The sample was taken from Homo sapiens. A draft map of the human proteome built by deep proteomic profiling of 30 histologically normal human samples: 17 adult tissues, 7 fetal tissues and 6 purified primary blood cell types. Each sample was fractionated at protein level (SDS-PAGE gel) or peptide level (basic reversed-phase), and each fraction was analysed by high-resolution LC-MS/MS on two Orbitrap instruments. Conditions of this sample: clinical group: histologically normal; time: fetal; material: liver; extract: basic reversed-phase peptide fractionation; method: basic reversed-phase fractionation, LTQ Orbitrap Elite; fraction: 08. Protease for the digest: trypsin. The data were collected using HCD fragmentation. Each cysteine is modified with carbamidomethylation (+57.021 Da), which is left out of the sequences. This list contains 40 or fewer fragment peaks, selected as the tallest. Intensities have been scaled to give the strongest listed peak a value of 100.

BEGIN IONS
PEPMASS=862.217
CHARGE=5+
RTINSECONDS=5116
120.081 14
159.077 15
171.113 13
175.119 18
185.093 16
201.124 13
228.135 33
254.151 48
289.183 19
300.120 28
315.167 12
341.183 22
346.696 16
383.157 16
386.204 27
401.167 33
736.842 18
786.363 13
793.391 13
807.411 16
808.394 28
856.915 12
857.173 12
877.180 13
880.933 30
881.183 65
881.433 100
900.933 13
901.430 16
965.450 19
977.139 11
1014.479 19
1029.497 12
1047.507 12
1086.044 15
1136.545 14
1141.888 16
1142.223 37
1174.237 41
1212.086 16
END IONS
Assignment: ASLNPSDTPPSVVNEDFLHDLKETNISYSQEADDRVFR at M+1
Reliability: fairly confident, 85%
Modified residues: none
From protein: Alkyldihydroxyacetonephosphate synthase, peroxisomal (AGPS, O00116)
Residues: 148-185
Neutral mass: 4306.049 Da (M+1 peak)
Assigned peaks:
m/z 175.12: y1
m/z 289.18: y4++
m/z 346.70: y5++
m/z 807.41: y6
m/z 736.84: y12++
m/z 793.39: y13++
m/z 900.93: y15++
m/z 965.45: y16++
m/z 1029.50: y17++
m/z 1086.04: y18++
m/z 1212.09: y20++
m/z 808.39: y20+++
m/z 1014.48: y25+++
m/z 1047.51: y26+++
m/z 1141.89: y29+++
m/z 1174.24: y30+++
m/z 159.08: b2
m/z 386.20: b4
m/z 786.36: b8
m/z 254.15: b3-H2O
m/z 185.09: internal PS
m/z 201.12: internal SL
m/z 228.14: internal LN
m/z 300.12: internal PSD
m/z 315.17: internal SLN
m/z 401.17: internal PSDT
m/z 120.08: imm(F)
m/z 901.43: y15++ M+1
m/z 1142.22: y29+++ M+1